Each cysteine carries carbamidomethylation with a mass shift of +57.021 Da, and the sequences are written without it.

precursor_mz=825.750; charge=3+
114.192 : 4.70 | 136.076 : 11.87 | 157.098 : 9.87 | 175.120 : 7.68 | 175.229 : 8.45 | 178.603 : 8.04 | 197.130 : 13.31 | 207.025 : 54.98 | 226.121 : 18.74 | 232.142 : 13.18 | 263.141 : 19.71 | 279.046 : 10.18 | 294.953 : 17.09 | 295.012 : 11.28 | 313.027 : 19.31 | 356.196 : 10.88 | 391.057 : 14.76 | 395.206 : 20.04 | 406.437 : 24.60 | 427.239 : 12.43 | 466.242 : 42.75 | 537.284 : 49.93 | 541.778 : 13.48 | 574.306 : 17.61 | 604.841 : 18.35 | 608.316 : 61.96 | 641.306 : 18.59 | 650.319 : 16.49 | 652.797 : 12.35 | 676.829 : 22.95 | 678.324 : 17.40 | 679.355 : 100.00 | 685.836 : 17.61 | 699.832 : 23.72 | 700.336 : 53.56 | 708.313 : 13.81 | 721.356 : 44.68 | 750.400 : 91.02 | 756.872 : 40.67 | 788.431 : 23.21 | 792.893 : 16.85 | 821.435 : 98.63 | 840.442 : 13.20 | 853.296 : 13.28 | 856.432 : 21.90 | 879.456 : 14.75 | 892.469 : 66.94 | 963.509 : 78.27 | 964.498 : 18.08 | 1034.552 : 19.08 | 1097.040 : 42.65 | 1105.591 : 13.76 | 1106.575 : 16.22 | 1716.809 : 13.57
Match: YAGLHNISPQMSAAAAAAAAAAAYGR
Assignment confidence: 0.99
PTMs: none | Formula: C107H167N33O33S | Share of listed intensity explained: 60% | Bond coverage: 15 of 25 | Protein: Transducin-like enhancer protein 4 (TLE4, Q04727) | Position in protein: 393-418 | Protein's organism: Homo sapiens | Precursor neutral mass: 2474.228 Da | Residues whose order the peaks leave open: Y1-S8, P9-S12
Identified fragments:
* 175.120 = y1 +R
* 232.142 = y2 +G
* 395.206 = y3 +Y
* 466.242 = y4 +A
* 537.284 = y5 +A
* 608.316 = y6 +A
* 679.355 = y7 +A
* 750.400 = y8 +A
* 821.435 = y9 +A
* 892.469 = y10 +A
* 963.509 = y11 +A
* 1034.552 = y12 +A
* 1105.591 = y13 +A
* 856.432 = b8
* 650.319 = b12^2
* 685.836 = b13^2 +A
* 721.356 = b14^2 +A
* 756.872 = b15^2 +A
* 641.306 = b12-H2O^2
* 676.829 = b13-H2O^2
* 226.121 = internal PQ
* 136.076 = Imm-Y

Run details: The sample was taken from Homo sapiens. The technique used to fragment the peptides was HCD.